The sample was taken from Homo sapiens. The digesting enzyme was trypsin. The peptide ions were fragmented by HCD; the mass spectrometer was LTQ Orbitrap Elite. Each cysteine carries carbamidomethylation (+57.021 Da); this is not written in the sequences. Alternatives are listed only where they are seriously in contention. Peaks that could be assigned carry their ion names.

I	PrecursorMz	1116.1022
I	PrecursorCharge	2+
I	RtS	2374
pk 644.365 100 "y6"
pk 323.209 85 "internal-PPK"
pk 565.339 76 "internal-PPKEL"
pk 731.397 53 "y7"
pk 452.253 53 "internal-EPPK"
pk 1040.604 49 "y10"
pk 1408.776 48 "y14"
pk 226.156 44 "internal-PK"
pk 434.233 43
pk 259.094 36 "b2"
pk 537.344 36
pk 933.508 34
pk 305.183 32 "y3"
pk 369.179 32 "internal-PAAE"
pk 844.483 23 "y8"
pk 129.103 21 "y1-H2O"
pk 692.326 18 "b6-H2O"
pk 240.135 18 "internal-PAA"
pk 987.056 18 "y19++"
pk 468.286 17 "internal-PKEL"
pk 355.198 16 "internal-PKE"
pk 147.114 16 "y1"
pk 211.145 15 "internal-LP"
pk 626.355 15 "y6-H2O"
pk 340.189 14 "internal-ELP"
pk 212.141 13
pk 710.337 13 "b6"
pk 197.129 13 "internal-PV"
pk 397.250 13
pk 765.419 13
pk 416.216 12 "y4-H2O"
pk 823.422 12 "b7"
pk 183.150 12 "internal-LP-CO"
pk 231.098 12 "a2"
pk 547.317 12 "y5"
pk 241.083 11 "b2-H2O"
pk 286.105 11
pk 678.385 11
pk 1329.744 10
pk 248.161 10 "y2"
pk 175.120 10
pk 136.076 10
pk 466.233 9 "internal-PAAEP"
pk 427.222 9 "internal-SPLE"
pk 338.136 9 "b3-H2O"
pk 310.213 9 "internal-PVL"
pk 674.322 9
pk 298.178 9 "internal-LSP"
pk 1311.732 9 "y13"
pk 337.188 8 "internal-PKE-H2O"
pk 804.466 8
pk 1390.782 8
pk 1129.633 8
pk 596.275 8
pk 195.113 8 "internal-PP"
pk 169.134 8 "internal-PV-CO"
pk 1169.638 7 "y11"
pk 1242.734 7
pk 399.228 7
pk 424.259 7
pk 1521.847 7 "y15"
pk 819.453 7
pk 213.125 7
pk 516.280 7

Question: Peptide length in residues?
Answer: Length: 21 residues.

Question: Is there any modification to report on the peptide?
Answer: No modifications to list.

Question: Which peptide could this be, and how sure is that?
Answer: EEPPKELPAAEPVLSPLEGTK, confident, 99%